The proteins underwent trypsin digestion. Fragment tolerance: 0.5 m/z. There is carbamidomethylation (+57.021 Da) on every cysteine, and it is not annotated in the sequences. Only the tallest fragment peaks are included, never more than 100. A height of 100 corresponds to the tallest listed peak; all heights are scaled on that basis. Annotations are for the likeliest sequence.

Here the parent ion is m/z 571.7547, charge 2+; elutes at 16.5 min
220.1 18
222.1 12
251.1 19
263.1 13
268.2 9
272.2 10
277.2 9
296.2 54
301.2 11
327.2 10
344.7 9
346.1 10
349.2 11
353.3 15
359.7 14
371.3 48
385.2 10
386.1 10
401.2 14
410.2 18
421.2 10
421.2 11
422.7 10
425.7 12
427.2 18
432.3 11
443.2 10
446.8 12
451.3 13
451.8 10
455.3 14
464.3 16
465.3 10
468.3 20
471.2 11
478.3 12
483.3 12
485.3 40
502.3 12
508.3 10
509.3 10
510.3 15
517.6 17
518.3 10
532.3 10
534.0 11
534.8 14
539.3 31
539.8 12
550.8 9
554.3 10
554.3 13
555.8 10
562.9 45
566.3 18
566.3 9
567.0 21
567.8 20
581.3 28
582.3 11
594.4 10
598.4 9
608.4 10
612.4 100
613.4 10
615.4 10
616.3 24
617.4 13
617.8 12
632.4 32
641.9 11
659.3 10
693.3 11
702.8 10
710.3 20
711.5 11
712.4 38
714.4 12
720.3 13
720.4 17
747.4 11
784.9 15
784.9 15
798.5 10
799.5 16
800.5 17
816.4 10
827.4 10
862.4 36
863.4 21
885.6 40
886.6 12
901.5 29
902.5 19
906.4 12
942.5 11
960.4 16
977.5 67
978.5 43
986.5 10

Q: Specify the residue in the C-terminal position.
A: Phenylalanine [F].

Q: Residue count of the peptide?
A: 9 residues.

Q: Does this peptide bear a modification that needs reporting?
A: No.

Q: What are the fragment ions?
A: 885.6 y7, 371.3 b3, 485.3 b4, 632.4 b5, 747.4 b6, 862.4 b7, 977.5 b8, 263.1 y2-H2O, 353.3 b3-H2O, 468.3 b4-NH3, 615.4 b5-NH3, 960.4 b8-NH3, 562.9 precursor-H2O 2+, 863.4 b7 iso1, 886.6 y7 iso1, 978.5 b8 iso1

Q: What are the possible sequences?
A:
1) KEINFDDDF - 99%